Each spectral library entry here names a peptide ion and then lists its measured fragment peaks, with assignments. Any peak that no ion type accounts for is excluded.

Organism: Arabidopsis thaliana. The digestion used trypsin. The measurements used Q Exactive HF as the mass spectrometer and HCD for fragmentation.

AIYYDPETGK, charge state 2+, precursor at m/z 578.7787
102.056 → 173 [imm E]
129.102 → 466 [y1-H2O+]
130.087 → 206 [y1-NH3+]
136.076 → 999 [imm Y]
147.113 → 416 [y1+]
157.134 → 653 [a2+]
185.129 → 167 [b2+]
204.135 → 125 [y2+]
305.182 → 130 [y3+]
416.212 → 39 [y4-H2O+]
478.207 → 131 [y8-NH3++]
531.279 → 598 [y5+]
646.313 → 215 [y6+]
809.373 → 222 [y7+]
972.429 → 378 [y8+]
Confidence: almost certain, 99%

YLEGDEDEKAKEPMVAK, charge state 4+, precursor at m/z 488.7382
102.055 → 103 [imm E]
129.102 → 255 [y1-H2O+]
130.086 → 94 [y1-NH3+]
136.076 → 999 [imm Y]
145.060 → 15 [int. GD-CO]
147.113 → 128 [y1+]
173.057 → 17 [int. GD]
200.140 → 41 [y2-H2O+]
201.105 → 20 [int. PM-CO]
215.138 → 98 [int. LE-CO]
217.082 → 15 [int. DE-CO]
218.150 → 132 [y2+]
227.068 → 12 [int. DE-H2O]
229.101 → 51 [int. PM]
231.116 → 13 [int. MV]
243.134 → 76 [int. LE]
245.077 → 50 [int. DE]
249.160 → 618 [a2+]
273.159 → 141 [y5++]
277.154 → 124 [b2+]
317.220 → 71 [y3+]
328.168 → 22 [int. PMV]
399.206 → 25 [int. PMVA]
406.197 → 12 [b3+]
437.251 → 11 [y8++]
448.256 → 43 [y4+]
501.294 → 38 [y9++]
545.311 → 208 [y5+]
556.812 → 15 [y10-H2O++]
559.264 → 12 [y15+++]
565.815 → 57 [y10++]
623.331 → 48 [y11++]
656.344 → 18 [y6-H2O+]
674.354 → 48 [y6+]
678.846 → 40 [y12-H2O++]
687.848 → 43 [y12++]
745.369 → 15 [y13++]
764.863 → 14 [y14-H2O++]
773.874 → 152 [y14++]
829.378 → 15 [y15-H2O++]
838.389 → 13 [y15++]
838.896 → 20 [y15++ M+1]
873.491 → 20 [y8+]
Confidence: almost certain, 99%

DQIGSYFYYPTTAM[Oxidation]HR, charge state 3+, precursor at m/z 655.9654
110.072 → 25 [imm H]
120.081 → 129 [imm F]
136.076 → 546 [imm Y]
171.113 → 32 [int. IG]
175.119 → 53 [y1+]
216.099 → 58 [a2+]
223.108 → 22 [int. SY-CO]
226.082 → 86 [b2-H2O+]
227.066 → 209 [b2-NH3+]
240.133 → 12 [int. IGS-H2O]
244.093 → 999 [b2+]
251.102 → 24 [int. SY]
258.145 → 28 [int. IGS]
283.144 → 90 [int. YF-CO]
290.113 → 112 [int. GSY-H2O]
300.156 → 22 [int. PTT]
308.124 → 85 [int. GSY]
311.138 → 118 [int. YF]
357.176 → 61 [b3+]
380.161 → 33 [int. SYF-H2O]
397.177 → 20 [b4-NH3+]
398.171 → 52 [int. SYF]
414.198 → 12 [b4+]
415.203 → 167 [y7++]
455.191 → 78 [int. GSYF]
459.215 → 25 [y3+]
474.202 → 66 [int. YFY]
496.733 → 49 [y8++]
530.248 → 37 [y4+]
561.238 → 21 [int. SYFY]
567.301 → 21 [y5-CH4SO+]
578.264 → 30 [y9++]
631.294 → 50 [y5+]
651.804 → 23 [y10++]
732.345 → 63 [y6+]
765.400 → 239 [y7-CH4SO+]
805.356 → 21 [y13++]
829.399 → 659 [y7+]
928.467 → 78 [y8-CH4SO+]
992.461 → 198 [y8+]
1091.529 → 35 [y9-CH4SO+]
1155.525 → 89 [y9+]
1302.603 → 37 [y10+]
Confidence: almost certain, 99%

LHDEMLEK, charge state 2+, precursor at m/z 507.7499
102.056 → 118 [imm E]
110.072 → 467 [imm H]
129.103 → 381 [y1-H2O+]
130.087 → 200 [y1-NH3+]
147.113 → 348 [y1+]
223.156 → 142 [a2+]
251.151 → 402 [b2+]
258.145 → 110 [y2-H2O+]
276.155 → 95 [y2+]
366.178 → 87 [b3+]
376.117 → 95 [int. DEM]
389.242 → 33 [y3+]
451.207 → 999 [y7++]
477.215 → 36 [b4-H2O+]
489.201 → 45 [int. DEML]
495.222 → 39 [b4+]
513.179 → 41 [int. HDEM]
520.277 → 39 [y4+]
626.261 → 171 [b5+]
649.326 → 43 [y5+]
739.344 → 51 [b6+]
764.348 → 519 [y6+]
901.399 → 55 [y7+]
Confidence: almost certain, 99%

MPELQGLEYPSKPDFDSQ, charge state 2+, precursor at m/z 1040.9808
104.054 → 132 [imm M]
136.075 → 115 [imm Y]
234.109 → 135 [y2+]
313.186 → 208 [int. PSK]
340.185 → 406 [int. PEL]
358.143 → 732 [b3+]
468.245 → 210 [int. PELQ]
471.230 → 180 [b4+]
475.183 → 112 [int. PDFD]
488.254 → 175 [int. KPDF]
599.289 → 173 [b5+]
672.333 → 111 [int. PSKPDF]
708.284 → 806 [y6+]
836.383 → 130 [y7+]
898.430 → 398 [b8+]
924.422 → 122 [b16++]
1020.472 → 999 [y9+]
1061.498 → 582 [b9+]
1183.523 → 507 [y10+]
1312.578 → 411 [y11+]
1482.656 → 593 [y13+]
1593.681 → 141 [y14-NH3+]
Confidence: almost certain, 99%